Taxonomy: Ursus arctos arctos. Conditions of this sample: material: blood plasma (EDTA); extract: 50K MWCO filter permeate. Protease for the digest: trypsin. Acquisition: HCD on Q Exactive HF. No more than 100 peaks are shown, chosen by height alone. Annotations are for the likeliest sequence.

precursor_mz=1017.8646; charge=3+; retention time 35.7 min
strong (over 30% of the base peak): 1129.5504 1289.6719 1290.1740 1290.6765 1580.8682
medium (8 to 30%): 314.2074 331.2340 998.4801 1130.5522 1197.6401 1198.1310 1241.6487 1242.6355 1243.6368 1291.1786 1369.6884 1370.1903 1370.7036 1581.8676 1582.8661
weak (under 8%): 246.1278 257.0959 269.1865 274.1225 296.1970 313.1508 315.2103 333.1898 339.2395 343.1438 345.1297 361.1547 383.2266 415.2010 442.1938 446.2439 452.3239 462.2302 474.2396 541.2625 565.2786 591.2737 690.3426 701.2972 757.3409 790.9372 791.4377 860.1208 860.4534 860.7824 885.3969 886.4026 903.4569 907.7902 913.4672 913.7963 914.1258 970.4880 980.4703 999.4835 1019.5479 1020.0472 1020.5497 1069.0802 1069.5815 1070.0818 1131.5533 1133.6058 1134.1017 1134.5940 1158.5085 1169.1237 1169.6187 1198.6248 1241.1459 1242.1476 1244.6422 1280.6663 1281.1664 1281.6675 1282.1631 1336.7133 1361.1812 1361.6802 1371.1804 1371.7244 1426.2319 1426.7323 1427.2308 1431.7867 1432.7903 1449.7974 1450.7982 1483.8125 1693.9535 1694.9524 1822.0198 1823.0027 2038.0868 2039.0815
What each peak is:
333.19: y3 +SAR
462.23: y4 +E
591.27: y5 +E
690.34: y6 +V
903.46: y8 +NV
1129.55: y10 +PE
565.28: y10++
1242.64: y11 +L
1483.81: y13 +LK
1580.87: y14 +P
790.94: y14++
1693.95: y15 +L
1822.02: y16 +Q
2038.09: y18 +SE
1019.55: y18++
1069.08: y19++ +V
1133.61: y20++ +E
1169.12: y21++ +A
1197.64: y22++ +G
1241.15: y23++ +S
1289.67: y24++ +P
1369.69: y25++ +C[+57.0215]
913.47: y25+++
1426.23: y26++ +L
314.21: b3 +SLL
474.24: b4 +C[+57.0215]
1280.67: y24-H2O++
1361.18: y25-NH3++
296.20: b3-H2O
446.24: a4
246.13: internal LC[+57.0215]-CO
274.12: internal LC[+57.0215]
313.15: internal PSGA
339.24: internal PLK
442.19: internal PSGAE
452.32: internal LPLK
541.26: internal PSGAEV
315.21: b3 iso1
791.44: y14++ iso1
913.80: y25+++ iso1
914.13: y25+++ iso2
1020.05: y18++ iso1
1020.55: y18++ iso2
1069.58: y19++ iso1
1070.08: y19++ iso2
1130.55: y10 iso1
1131.55: y10 iso2
1134.10: y20++ iso1
1134.59: y20++ iso2
1169.62: y21++ iso1
1241.65: y23++ iso1
1242.15: y23++ iso2
1243.64: y11 iso1
1244.64: y11 iso2
1281.17: y24-H2O++ iso1
1281.67: y24-H2O++ iso2
1282.16: y24-H2O++ iso3
1290.17: y24++ iso1
1290.68: y24++ iso2
1291.18: y24++ iso3
1361.68: y25-NH3++ iso1
1370.19: y25++ iso1
1370.70: y25++ iso2
1426.73: y26++ iso1
1427.23: y26++ iso2
1581.87: y14 iso1
1582.87: y14 iso2
1694.95: y15 iso1
2039.08: y18 iso1
Candidate: SLLC[+57.0215]PSGAEVSEQLPLKLPENVVEESAR - 99%
Monoisotopic mass: 3050.5594 Da; Error: +4.1 ppm; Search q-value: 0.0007; Observed mass: 3050.572 Da